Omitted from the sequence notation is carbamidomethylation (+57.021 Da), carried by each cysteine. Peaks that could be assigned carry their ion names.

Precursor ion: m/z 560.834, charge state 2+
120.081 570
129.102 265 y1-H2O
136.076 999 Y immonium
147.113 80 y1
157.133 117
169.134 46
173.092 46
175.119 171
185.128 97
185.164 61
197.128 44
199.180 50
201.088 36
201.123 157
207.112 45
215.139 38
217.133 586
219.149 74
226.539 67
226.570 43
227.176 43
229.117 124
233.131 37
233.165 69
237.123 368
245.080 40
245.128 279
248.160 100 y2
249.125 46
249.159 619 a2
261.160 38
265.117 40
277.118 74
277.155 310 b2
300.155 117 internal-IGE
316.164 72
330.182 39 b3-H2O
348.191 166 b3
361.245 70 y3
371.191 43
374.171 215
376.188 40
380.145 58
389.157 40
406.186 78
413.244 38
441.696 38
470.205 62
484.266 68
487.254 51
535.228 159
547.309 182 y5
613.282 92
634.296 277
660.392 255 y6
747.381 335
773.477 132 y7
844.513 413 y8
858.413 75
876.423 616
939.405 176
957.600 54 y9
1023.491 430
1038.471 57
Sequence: YLAIIGELTK
Match probability: 99%
Mods: none
Calculated monoisotopic mass: 1119.6540 Da
Share of listed intensity explained: 37%
Bonds covered: 8 of 9
Protein match: Transcriptional regulator (Ferpe_2047, H9UF01)
Location: 366-375
Organism: Fervidobacterium pennivorans
Observed mass: 1119.653 Da

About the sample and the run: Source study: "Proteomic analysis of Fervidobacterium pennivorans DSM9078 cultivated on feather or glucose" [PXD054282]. Source organism: Fervidobacterium pennivorans DSM 9078. Conditions of this sample: strain: DSM 9078; genome: CP003260. The proteins underwent trypsin digestion. For these measurements the instrument was Orbitrap Exploris 480.